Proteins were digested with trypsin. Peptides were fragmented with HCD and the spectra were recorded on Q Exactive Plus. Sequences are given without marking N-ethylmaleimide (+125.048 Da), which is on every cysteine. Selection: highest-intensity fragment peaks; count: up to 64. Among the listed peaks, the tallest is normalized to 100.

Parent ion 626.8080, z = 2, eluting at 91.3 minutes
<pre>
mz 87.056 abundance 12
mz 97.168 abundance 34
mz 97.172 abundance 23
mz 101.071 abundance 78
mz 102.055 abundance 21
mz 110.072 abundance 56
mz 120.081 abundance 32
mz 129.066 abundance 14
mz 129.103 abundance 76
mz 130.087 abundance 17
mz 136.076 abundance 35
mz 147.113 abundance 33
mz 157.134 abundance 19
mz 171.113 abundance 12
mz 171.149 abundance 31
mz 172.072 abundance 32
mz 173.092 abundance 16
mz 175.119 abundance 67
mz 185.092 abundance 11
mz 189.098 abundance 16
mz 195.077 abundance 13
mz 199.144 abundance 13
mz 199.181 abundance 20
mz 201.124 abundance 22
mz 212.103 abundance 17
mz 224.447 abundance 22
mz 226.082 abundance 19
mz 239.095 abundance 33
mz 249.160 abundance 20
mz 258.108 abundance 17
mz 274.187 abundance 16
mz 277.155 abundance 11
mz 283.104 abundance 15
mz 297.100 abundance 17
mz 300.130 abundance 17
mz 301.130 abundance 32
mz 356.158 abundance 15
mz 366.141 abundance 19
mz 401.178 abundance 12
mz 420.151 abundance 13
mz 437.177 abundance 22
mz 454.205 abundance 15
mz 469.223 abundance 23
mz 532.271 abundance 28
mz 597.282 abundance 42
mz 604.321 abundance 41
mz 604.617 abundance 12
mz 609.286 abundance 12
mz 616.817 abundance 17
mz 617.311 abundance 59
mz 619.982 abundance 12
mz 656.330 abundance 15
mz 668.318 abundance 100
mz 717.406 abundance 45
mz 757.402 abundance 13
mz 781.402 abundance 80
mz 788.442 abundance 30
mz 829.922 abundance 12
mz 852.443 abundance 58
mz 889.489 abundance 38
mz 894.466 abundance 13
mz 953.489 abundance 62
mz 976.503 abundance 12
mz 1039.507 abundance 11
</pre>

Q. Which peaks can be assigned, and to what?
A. 175.119 y1, 469.223 y3, 597.282 y4, 668.318 y5, 781.402 y6, 852.443 y7, 953.489 y8, 172.072 b2, 300.130 b3, 401.178 b4, 656.330 b7, 604.321 y5-CH4SO, 717.406 y6-CH4SO, 788.442 y7-CH4SO, 889.489 y8-CH4SO, 532.271 y9-H2O++, 283.104 b3-NH3, 454.205 b5-H2O, 87.056 imm(N), 101.071 imm(Q), 120.081 imm(F)

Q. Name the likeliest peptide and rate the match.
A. GNQTALAQFM(ox)R, very strong

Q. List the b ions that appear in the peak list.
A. b2, b3, b4 and b7.

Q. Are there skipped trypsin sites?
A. None were missed.

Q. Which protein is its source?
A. Nuclear pore complex protein Nup133 (Nup133, Q9VCW3), residues 965 to 975.

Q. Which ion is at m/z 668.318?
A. The ion at m/z 668.318 is y5, corresponding to the last 5 residues (AQFMR), charge 1+.